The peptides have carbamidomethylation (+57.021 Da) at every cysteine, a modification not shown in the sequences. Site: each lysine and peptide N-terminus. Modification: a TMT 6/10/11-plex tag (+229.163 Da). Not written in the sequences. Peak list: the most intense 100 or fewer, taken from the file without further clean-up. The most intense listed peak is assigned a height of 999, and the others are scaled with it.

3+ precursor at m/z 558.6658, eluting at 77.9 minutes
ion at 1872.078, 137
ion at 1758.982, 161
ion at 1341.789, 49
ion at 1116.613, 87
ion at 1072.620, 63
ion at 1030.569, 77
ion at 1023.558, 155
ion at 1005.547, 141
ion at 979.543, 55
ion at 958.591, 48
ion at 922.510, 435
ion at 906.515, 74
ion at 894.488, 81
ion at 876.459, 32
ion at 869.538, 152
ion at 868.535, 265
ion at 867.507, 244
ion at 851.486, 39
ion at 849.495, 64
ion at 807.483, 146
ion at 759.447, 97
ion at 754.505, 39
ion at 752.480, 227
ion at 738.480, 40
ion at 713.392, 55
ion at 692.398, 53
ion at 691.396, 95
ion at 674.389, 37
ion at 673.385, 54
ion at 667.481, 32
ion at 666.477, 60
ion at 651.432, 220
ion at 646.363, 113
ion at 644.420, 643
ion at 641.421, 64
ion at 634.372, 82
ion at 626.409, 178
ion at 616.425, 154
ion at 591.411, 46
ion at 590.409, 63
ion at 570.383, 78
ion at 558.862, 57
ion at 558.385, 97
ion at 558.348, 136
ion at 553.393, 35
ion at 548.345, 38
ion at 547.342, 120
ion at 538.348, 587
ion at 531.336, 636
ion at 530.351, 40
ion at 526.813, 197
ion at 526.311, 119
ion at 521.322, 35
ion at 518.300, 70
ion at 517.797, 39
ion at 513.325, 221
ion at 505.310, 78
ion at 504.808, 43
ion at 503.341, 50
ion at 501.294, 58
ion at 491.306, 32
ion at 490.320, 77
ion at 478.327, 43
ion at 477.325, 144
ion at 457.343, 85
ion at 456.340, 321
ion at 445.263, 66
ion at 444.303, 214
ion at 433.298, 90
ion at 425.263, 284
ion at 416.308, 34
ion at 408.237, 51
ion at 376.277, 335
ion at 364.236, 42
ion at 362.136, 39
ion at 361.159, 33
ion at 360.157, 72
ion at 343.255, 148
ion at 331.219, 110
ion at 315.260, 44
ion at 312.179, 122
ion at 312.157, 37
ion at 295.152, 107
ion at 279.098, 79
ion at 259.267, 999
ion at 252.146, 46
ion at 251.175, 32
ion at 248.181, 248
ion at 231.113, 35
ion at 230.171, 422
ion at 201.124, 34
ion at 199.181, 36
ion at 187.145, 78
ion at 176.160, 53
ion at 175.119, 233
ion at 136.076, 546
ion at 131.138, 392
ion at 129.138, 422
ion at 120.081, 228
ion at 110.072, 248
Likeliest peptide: TISLYDTIILHR (confidence 99%)
Calculated mass: 1672.9715 Da
Intensity explained: 53%
Bond coverage: 11 of 11
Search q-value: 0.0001
Fragment matches: 644.420 -> b4; 531.336 -> b3; 538.348 -> y4; 136.076 -> imm Y; 922.510 -> b6; 129.138 -> reporter ion; 230.171 -> tag ion; 131.138 -> reporter ion; 425.263 -> y3; 110.072 -> imm H; 867.507 -> y7; 175.119 -> y1; 752.480 -> y6; 513.325 -> b3-18; 651.432 -> y5; 444.303 -> b2; 626.409 -> b4-18; 1023.558 -> b7; 616.425 -> a4; 807.483 -> b5; 1005.547 -> b7-18; 312.179 -> y2; 331.219 -> b1; 295.152 -> y2-17; 279.098 -> int. YD; 1030.569 -> y8; 849.495 -> y7-18; 408.237 -> y3-17; 503.341 -> a3; 364.236 -> int. ILH; 521.322 -> y4-17; 416.308 -> a2; 201.124 -> int. IS
Likely interfering peptide: LLPLSDLGSGGGK/3 at m/z 558.01, with 376.277 -> y1; 433.298 -> y2; 456.340 -> b2; 490.320 -> y3; 547.342 -> y4; 553.393 -> b3; 634.372 -> y5; 666.477 -> b4; 691.396 -> y6; 868.535 -> b6

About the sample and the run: The sample is from Bacillus subtilis PY79. enzyme=trypsin. What were the spectra measured on? Orbitrap Fusion.